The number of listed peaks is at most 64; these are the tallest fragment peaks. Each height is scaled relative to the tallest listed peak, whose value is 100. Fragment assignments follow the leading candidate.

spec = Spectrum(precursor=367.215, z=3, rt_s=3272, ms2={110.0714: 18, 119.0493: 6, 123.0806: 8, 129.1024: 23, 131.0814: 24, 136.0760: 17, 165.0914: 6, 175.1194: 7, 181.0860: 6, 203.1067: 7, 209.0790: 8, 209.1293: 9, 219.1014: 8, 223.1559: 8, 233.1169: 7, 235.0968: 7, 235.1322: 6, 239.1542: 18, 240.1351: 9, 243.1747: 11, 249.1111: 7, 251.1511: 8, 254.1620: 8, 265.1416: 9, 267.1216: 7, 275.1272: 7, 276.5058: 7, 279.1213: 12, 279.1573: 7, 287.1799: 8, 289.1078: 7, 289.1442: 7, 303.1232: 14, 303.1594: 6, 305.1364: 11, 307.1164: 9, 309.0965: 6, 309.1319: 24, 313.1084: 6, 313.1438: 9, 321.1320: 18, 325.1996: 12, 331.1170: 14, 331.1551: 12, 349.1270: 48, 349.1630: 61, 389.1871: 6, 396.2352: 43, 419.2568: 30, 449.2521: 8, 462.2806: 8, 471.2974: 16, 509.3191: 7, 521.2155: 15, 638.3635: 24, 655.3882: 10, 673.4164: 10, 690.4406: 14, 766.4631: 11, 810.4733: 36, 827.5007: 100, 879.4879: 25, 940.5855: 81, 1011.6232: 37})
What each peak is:
  462.2806 y4
  254.1620 b2
  325.1996 b3
  396.2352 b4
  509.3191 b5
  638.3635 b6
  766.4631 b7
  449.2521 b8^2
  879.4879 b8-H2O
Suggested sequence: RPAALEKMIA
Certainty: strong
PTMs: none
Chemical formula: C48H86N14O13S
Monoisotopic mass: 1098.6219 Da
Explained intensity: 14%
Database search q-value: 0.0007
Protein match: Ubiquitin carboxyl-terminal hydrolase 34 (USP34, Q70CQ2)
Position in protein: 2510-2519
Species: Homo sapiens
Residues whose order the peaks leave open: R1-P2, I9-A10

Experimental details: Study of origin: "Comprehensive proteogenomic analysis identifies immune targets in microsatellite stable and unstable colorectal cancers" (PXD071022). Sample organism: Homo sapiens. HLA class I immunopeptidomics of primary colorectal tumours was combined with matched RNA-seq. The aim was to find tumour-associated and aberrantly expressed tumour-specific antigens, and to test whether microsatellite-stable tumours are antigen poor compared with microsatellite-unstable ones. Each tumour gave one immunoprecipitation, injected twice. The sample: material: primary tumor tissue (colon); clinical group: colorectal adenocarcinoma; extract: HLA class I peptides (W6/32 immunoprecipitation). Keep in mind that nobody digested this sample with a protease before measuring it. Spectra were acquired on Orbitrap Ascend.